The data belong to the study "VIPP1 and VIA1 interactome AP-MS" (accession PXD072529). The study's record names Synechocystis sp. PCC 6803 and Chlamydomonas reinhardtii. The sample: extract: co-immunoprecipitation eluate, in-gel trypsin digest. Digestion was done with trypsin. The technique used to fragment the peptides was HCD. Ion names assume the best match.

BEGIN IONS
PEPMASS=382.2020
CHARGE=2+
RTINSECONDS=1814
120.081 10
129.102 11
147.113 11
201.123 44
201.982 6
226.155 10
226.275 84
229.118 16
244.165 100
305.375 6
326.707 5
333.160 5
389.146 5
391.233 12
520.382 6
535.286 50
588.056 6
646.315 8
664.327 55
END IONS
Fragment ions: 147.113 y1 +K, 244.165 y2 +P, 391.233 y3 +F, 535.286 y5 +GS, 664.327 y6 +E, 229.118 b2 +VE, 129.102 y1-H2O, 226.155 y2-H2O, 646.315 y6-H2O, 201.123 a2, 120.081 imm F
Top candidate: VEGSFPK, probability 99%
Precursor error: -2.3 ppm
Matched intensity: 72%
Bonds covered: 5 of 6
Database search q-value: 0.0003